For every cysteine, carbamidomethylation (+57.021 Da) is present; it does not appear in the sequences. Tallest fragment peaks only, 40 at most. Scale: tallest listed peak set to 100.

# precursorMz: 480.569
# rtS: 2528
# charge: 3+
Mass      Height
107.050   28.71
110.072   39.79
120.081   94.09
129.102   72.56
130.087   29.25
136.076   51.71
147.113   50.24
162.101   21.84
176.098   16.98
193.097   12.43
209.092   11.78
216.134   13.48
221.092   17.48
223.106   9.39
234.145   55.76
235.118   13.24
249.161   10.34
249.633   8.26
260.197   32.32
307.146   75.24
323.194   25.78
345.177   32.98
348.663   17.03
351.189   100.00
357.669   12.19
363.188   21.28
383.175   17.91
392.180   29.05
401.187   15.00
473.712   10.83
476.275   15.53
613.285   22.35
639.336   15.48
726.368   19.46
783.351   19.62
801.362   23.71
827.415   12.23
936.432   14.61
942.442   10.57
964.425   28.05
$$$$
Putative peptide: RGHFDTSYIESK
Chance of being right: 0.99
Molecular formula: C63H94N18O21 | Neutral mass: 1438.685 Da | Residues whose order the peaks leave open: R1-H3
Fragment annotation:
  147.113 y1 +K
  234.145 y2 +S
  363.188 y3 +E
  476.275 y4 +I
  639.336 y5 +Y
  726.368 y6 +S
  827.415 y7 +T
  942.442 y8 +D
  351.189 b3 +RGH
  176.098 b3^2+
  249.633 b4^2+ +F
  613.285 b5 +D
  307.146 b5^2+
  357.669 b6^2+ +T
  801.362 b7 +S
  401.187 b7^2+
  964.425 b8 +Y
  129.102 y1-H2O
  130.087 y1-NH3
  216.134 y2-H2O
  345.177 y3-H2O
  348.663 b6-H2O^2+
  783.351 b7-H2O
  392.180 b7-H2O^2+
  473.712 b8-H2O^2+
  323.194 a3
  936.432 a8
  110.072 imm(H)
  120.081 imm(F)
  136.076 imm(Y)

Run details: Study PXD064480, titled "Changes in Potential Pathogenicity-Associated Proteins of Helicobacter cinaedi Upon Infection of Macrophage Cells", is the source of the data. Sample organism: Helicobacter cinaedi CCUG 18818 = ATCC BAA-847. Sample conditions: strain: ATCC BAA-847. The sample was digested using trypsin. Measurements were performed with Q Exactive HF as the instrument.